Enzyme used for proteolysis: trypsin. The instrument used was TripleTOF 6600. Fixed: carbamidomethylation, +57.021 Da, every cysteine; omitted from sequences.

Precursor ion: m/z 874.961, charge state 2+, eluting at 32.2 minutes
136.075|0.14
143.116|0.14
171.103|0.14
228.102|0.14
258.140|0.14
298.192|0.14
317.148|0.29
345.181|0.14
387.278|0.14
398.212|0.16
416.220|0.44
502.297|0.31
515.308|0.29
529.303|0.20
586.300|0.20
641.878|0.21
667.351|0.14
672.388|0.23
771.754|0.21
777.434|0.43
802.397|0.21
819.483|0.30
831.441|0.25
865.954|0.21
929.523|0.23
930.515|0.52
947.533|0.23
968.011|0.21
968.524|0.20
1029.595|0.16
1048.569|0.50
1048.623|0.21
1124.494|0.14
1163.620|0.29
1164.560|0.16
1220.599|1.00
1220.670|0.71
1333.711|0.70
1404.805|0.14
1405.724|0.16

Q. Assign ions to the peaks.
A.
387.278,y3
502.297,y4
819.483,y7
947.533,y8
1048.569,y9
1163.620,y10
1333.711,y12
667.351,y12^2
258.140,b3
345.181,b4
416.220,b5
529.303,b6
802.397,b9
929.523,y8-H2O
930.515,y8-NH3
143.116,a2
865.954,parent-H2O^2

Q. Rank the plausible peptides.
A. AVSSALGDTQFAVDVLR
Conf.: 99%

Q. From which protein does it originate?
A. Aldehyde dehydrogenase domain-containing protein (T265_15779, A0A074Z068), residues 103 to 119.

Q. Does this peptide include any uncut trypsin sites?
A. No.